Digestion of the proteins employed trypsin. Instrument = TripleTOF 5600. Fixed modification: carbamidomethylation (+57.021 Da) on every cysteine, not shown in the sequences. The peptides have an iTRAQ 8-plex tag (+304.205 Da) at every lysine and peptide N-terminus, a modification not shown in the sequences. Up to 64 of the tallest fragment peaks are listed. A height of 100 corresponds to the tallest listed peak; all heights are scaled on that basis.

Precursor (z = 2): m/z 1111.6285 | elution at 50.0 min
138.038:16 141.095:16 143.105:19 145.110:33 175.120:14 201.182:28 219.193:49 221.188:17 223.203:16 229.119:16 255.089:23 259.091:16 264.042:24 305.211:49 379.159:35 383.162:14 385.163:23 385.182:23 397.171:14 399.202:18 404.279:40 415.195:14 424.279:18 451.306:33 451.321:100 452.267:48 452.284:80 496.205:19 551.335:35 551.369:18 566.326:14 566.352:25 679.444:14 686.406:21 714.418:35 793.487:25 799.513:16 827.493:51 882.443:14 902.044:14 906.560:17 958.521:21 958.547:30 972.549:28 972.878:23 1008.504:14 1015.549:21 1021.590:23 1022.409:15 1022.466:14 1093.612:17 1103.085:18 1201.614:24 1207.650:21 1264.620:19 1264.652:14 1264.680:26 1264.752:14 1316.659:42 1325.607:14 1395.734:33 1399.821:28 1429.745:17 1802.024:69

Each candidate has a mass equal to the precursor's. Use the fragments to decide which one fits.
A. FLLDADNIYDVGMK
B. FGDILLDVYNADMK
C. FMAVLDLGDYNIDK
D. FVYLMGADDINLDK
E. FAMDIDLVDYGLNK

D. Matched b and y ions by option: 4 for A, 2 for B, 5 for C, 15 for D and 2 for E.

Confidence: near certain
Peak identities: 451.321 [y1] | 452.284 [b1] | 827.493 [b4] | 1316.659 [b9] | 714.418 [b3] | 1395.734 [y10] | 958.547 [b5] | 1264.680 [y9] | 566.352 [y2] | 793.487 [y4] | 1201.614 [b8] | 1021.590 [y6] | 1207.650 [y8] | 1103.085 [p-NH3++] | 906.560 [y5] | 1429.745 [b10] | 799.513 [a4] | 679.444 [y3]